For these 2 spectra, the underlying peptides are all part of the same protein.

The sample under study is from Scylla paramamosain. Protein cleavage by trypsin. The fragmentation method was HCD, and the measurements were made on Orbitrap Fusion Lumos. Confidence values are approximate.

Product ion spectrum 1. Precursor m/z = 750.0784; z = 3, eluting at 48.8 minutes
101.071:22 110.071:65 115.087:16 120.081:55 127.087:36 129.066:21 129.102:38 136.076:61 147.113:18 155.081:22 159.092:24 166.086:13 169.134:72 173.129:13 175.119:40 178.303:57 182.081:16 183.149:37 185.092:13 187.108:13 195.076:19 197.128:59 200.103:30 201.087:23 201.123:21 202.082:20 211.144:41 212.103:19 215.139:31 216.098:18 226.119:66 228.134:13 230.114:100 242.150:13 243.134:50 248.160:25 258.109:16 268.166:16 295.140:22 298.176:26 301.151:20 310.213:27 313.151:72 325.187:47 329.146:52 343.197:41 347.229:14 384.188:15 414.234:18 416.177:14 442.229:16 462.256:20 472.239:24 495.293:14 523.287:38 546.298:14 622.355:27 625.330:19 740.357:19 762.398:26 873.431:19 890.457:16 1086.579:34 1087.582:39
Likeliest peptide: AGAEIPQSPIVVPVQSNVDVTK
Est. probability: 0.99
Identified fragments:
101.07  a2
129.07  b2
129.10  y1-H2O
147.11  y1
200.10  b3
248.16  y2
301.15  a4
329.15  b4
347.23  y3
414.23  a5
442.23  b5
462.26  y4
762.40  y7
873.43  y8-NH3
890.46  y8
1086.58  y10
1087.58  y10 13C

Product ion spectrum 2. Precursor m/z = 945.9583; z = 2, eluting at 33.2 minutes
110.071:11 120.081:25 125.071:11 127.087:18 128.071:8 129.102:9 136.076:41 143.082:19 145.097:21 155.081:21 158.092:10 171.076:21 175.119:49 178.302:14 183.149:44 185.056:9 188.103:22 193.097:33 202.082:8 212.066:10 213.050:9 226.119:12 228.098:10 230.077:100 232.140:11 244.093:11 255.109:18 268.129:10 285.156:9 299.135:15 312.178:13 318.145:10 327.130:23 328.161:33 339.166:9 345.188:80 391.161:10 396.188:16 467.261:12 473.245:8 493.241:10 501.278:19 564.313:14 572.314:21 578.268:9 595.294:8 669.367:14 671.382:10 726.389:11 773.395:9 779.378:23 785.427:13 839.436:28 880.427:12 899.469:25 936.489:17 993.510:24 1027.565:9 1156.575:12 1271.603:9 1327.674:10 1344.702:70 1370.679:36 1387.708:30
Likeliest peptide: NGTFTVDYLTPSPGEHR
Est. probability: 0.90
Identified fragments:
110.07  Imm-H
120.08  Imm-F
136.08  Imm-Y
158.09  y1-NH3
175.12  y1
255.11  b3-H2O
312.18  y2
339.17  PSPG internal
578.27  y5-NH3
595.29  y5
779.38  y7
880.43  y8
993.51  y9
1156.58  y10
1271.60  y11
1370.68  y12

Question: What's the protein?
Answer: Calponin-homology (CH) domain-containing protein (O3P69_012876, A0AAW0TUK1).

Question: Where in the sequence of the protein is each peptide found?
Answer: NGTFTVDYLTPSPGEHR (816-832), AGAEIPQSPIVVPVQSNVDVTK (838-859).

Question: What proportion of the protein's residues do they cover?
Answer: Out of 1153 residues, 39; that is 3%.